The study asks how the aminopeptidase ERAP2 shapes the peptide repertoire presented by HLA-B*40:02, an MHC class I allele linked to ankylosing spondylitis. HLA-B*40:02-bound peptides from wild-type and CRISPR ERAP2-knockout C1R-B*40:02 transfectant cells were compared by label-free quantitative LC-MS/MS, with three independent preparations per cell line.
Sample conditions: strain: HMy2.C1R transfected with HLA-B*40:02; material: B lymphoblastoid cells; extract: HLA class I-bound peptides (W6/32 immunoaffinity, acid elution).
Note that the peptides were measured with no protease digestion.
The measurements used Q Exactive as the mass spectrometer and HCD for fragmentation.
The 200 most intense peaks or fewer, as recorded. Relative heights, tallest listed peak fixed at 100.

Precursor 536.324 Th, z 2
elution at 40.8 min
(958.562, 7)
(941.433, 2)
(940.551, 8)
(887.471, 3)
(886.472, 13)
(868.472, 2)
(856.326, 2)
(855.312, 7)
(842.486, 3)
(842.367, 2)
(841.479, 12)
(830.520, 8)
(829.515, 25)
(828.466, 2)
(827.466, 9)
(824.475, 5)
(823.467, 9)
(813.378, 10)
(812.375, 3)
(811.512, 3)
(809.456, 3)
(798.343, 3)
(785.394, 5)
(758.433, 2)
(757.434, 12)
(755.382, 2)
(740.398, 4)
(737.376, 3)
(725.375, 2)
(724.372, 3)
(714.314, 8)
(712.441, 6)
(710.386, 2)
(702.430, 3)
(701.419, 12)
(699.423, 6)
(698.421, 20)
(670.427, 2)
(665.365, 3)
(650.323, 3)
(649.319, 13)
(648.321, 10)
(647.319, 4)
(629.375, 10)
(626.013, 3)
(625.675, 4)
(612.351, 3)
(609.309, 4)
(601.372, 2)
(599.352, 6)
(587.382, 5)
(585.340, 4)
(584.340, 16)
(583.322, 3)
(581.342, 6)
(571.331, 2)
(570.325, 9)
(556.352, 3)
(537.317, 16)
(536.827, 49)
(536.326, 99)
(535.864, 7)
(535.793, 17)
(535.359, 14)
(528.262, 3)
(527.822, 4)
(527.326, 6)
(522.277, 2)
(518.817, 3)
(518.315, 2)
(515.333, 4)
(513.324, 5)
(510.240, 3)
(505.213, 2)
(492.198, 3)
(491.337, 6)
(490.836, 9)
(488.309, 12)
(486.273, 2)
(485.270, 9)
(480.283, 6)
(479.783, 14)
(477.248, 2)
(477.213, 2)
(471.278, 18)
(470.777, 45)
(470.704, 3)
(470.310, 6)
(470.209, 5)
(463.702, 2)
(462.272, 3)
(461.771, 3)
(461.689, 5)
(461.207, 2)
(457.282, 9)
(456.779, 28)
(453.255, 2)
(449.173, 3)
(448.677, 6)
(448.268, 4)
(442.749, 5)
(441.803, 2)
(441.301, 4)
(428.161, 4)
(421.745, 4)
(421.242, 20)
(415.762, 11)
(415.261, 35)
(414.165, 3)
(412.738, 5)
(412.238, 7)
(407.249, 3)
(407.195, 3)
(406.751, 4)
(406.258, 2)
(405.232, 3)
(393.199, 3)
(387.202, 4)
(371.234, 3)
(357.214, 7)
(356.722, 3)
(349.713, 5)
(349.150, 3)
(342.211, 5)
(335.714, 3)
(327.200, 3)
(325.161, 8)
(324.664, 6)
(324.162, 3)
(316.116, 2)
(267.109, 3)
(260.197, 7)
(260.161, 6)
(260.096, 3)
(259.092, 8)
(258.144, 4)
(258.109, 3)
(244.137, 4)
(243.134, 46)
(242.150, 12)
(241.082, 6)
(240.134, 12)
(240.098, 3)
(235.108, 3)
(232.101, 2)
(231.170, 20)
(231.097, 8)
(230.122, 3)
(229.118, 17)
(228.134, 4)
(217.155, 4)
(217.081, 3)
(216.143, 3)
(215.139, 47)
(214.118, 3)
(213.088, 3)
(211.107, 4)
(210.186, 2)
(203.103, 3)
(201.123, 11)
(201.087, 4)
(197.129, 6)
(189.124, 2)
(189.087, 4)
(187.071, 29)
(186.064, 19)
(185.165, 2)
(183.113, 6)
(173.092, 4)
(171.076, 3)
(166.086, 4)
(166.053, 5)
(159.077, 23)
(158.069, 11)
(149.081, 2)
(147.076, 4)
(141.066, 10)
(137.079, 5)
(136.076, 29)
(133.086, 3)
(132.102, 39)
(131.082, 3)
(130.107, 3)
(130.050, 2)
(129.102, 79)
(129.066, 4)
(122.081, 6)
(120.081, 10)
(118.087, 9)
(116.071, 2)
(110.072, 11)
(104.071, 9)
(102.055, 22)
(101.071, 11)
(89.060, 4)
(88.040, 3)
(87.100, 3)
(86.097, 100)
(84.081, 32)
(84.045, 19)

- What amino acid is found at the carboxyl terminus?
  Residue: leucine or isoleucine (L/I).

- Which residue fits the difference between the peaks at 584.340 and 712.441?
  The spacing of 128.101 matches lysine (K), whose residue mass is 128.095.

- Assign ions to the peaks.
  132.102 = y1 +L, 231.170 = y2 +V, 488.309 = y4 +KE, 587.382 = y5 +V, 701.419 = y6 +N, 829.515 = y7 +K, 415.261 = y7 2+, 958.562 = y8 +E, 479.783 = y8 2+, 243.134 = b2 +LE, 485.270 = b4 +KN, 584.340 = b5 +V, 712.441 = b6 +K, 356.722 = b6 2+, 841.479 = b7 +E, 421.242 = b7 2+, 940.551 = b8 +V, 470.777 = b8 2+, 342.211 = y6-H2O 2+, 811.512 = y7-H2O, 406.258 = y7-H2O 2+, 406.751 = y7-NH3 2+, 823.467 = b7-H2O, 412.238 = b7-H2O 2+, 461.771 = b8-H2O 2+, 215.139 = a2, 536.326 = prec 2+, 201.123 = int EV-CO, 211.107 = int EV-H2O, 214.118 = int NV, 229.118 = int EV, 240.134 = int EK-H2O, 258.144 = int EK, 357.214 = int VKE, 470.310 = int KNVK, 84.045 = imm(E-H2O), 84.081 = imm(K-NH3), 86.097 = imm(L/I), 102.055 = imm(E), 87.100 = imm(L/I) 13C, 216.143 = a2 13C, 230.122 = int EV 13C, 244.137 = b2 13C, 407.249 = y7-NH3 2+ 13C, 412.738 = b7-H2O 2+ 13C, 415.762 = y7 2+ 13C, 421.745 = b7 2+ 13C, 462.272 = b8-H2O 2+ 13C, 471.278 = b8 2+ 13C, 480.283 = y8 2+ 13C, 486.273 = b4 13C, 536.827 = prec 2+ 13C, 585.340 = b5 13C, 824.475 = b7-H2O 13C, 830.520 = y7 13C, 842.486 = b7 13C

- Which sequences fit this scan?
  LEKNVKEVL
Match confidence: high
Another precursor seems to contribute: GEEQNRVQL, 2+, precursor 536.78. Ions: 187.071 = b2, 260.161 = y2, 316.116 = b3, 515.333 = y4, 629.375 = y5, 714.314 = b6, 757.434 = y6, 886.472 = y7